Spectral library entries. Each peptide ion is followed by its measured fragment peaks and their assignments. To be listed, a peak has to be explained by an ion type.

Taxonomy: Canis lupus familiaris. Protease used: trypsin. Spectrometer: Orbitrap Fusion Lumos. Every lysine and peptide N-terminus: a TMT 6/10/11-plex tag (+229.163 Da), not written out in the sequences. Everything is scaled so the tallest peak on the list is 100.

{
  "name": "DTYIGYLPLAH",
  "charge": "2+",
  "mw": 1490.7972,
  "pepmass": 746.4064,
  "ions": [[779.414, 100, "b5"], [942.477, 95, "b6"], [156.076, 88, "y1"], [1055.561, 56, "b7"], [914.483, 45, "a6"], [609.308, 42, "b3"], [227.114, 42, "y2"], [722.393, 34, "b4"], [110.071, 23, "imm H"], [437.250, 22, "y4"], [136.075, 19, "imm Y"], [446.245, 18, "b2"], [211.144, 15, "int(LP)"], [581.313, 14, "a3"], [230.170, 14, "intact tag"], [183.149, 13, "int(LP-28)"], [209.103, 11, "y2-18"], [1027.570, 11, "a7"], [694.398, 8, "a4"], [282.181, 8, "int(PLA)"], [345.197, 7, "b1"], [340.196, 5, "y3"], [1265.700, 4, "b9"], [418.250, 3, "a2"]]
}
Est. probability: 99%

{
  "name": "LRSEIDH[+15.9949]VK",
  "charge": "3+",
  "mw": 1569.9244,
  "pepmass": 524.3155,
  "ions": [[943.542, 100, "b6"], [376.276, 93, "y1"], [230.170, 90, "intact tag"], [475.344, 46, "y2"], [611.371, 46, "y3-17"], [628.399, 36, "y3"], [1096.596, 36, "b7"], [743.425, 34, "y4"], [343.254, 22, "b1"], [569.361, 17, "b3-17"], [811.487, 17, "b5-17"], [358.219, 15, "b4(2+)"], [482.329, 14, "b2-17"], [856.510, 11, "y5"], [715.432, 11, "b4"]]
}
Est. probability: 90%